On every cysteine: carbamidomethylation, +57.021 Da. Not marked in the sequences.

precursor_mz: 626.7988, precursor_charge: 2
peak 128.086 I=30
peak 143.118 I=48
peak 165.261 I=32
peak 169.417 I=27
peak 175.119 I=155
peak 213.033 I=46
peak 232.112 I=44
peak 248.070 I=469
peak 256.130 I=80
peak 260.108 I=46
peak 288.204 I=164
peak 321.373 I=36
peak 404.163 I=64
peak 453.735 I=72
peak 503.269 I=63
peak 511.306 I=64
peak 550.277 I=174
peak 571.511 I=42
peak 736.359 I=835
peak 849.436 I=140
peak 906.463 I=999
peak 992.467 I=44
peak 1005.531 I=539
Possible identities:
1. SCVGIWSCKR, 99%
Modifications: only the fixed ones
Monoisotopic mass: 1251.5852 Da
Share of listed intensity explained: 85%
Cleavages seen: 6 of 9
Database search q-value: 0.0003
Organism: Spodoptera frugiperda
Precursor neutral mass: 1251.583 Da
Explained peaks:
y1	175.119
int CV-28	232.112
b2	248.070
int CV	260.108
b4	404.163
y7^2	453.735
y8^2	503.269
y4	550.277
y5	736.359
y6	849.436
y7	906.463
y8	1005.531

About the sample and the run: Species listed for the study: Spodoptera frugiperda and Trichoplusia ni. Experimental condition: strain: High Five; material: cells; extract: tryptic peptides, high pH reversed-phase prefractionated; method: MaxQuant Andromeda peak list, HCD FTMS. Proteins were digested with trypsin. Multiply charged fragments may be listed at their singly charged m/z, since the data were charge-deconvoluted.